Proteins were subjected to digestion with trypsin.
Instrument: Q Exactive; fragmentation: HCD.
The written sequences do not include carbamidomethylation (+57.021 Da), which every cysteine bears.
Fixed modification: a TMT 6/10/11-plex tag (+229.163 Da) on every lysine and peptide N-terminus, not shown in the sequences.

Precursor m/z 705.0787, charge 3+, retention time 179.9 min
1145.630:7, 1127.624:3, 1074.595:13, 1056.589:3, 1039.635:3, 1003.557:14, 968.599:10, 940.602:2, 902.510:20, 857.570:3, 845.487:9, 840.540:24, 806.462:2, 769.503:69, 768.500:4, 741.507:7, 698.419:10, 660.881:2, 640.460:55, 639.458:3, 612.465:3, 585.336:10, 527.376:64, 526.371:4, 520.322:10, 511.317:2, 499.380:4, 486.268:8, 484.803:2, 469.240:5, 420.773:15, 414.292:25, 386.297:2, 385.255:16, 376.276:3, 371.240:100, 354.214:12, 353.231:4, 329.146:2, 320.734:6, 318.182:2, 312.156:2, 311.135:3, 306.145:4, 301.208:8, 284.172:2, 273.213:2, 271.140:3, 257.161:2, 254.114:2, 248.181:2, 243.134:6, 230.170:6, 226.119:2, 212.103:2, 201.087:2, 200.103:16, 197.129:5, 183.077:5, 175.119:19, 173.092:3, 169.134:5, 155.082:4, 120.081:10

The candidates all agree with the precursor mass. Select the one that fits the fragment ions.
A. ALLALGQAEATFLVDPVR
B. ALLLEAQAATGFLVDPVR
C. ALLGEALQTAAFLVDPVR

B, sequence ALLLEAQAATGFLVDPVR. How many b and y ions does each candidate match? 9 for A, 18 for B and 9 for C.

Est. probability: 99%
Annotated peaks: 120.081 imm(F), 155.082 internal AT-H2O, 169.134 internal PV-CO, 173.092 internal AT, 175.119 y1, 183.077 internal EA-H2O, 197.129 internal PV, 200.103 internal AQ, 201.087 internal EA, 230.170 whole tag, 243.134 internal LE, 257.161 y2-NH3, 271.140 internal AQA, 273.213 a1, 301.208 b1, 306.145 internal TGF, 311.135 internal EAQ-H2O, 312.156 internal VDP, 318.182 internal GFL, 329.146 internal EAQ, 353.231 y3-H2O, 354.214 y3-NH3, 371.240 y3, 386.297 a2, 414.292 b2, 469.240 y4-NH3, 486.268 y4, 499.380 a3, 527.376 b3, 585.336 y5, 612.465 a4, 640.460 b4, 698.419 y6, 741.507 a5, 769.503 b5, 840.540 b6, 845.487 y7, 902.510 y8, 940.602 a7, 968.599 b7, 1003.557 y9, 1039.635 b8, 1056.589 y10-H2O, 1074.595 y10, 1127.624 y11-H2O, 1145.630 y11